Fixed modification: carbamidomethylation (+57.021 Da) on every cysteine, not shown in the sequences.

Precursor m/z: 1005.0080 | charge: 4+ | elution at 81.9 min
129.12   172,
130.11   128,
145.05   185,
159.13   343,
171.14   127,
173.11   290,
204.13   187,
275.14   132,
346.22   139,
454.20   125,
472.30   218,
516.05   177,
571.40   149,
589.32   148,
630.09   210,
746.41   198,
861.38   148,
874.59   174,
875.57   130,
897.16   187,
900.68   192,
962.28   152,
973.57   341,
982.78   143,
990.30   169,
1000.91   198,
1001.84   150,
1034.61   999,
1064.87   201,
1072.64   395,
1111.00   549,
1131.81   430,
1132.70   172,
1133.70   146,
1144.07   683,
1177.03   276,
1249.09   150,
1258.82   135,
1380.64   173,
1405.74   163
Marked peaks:
y2 +GK 204.13
y3 +A 275.14
y4 +A 346.22
y8 746.41
y9 +K 874.59
y10 +V 973.57
y11 +V 1072.64
y12 +W 1258.82
y12++ 630.09
y26+++ 861.38
y31+++ 1034.61
y33+++ +DN 1111.00
y34+++ +V 1144.07
y35+++ +V 1177.03
b2 +TA 173.11
b6 589.32
b27+++ 897.16
b28++ +A 1380.64
y1-H2O 129.12
b5-H2O 472.30
b6-H2O 571.40
a2 145.05
b29+++ or y29+++ 982.78
precursor-H2O++++ 1000.91
W immonium 159.13
Proposed peptides:
1) TATSEVVDNPGHLDAALDRFGPPAGQAAWVVKDDGLAAGK (highly likely, 90%)
Chemical formula: C176H274N50O58
Monoisotopic mass: 4016.0028 Da
Precursor mass error: +0.0 ppm
Share of listed intensity explained: 72%
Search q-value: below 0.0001
Taxon: Mycolicibacterium smegmatis
Neutral mass: 4016.003 Da
Order taken from the database: T1-A2, T3-E5, D8-N9, P10-D14, A15-A27, D33-L36, G39-K40

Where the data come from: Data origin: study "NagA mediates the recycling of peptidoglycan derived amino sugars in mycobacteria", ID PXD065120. The sample analysed here came from Mycolicibacterium smegmatis. Peptides were produced with trypsin as the protease. MS/MS acquired on Orbitrap Fusion. Expect fragment mass errors of up to 0.5 m/z.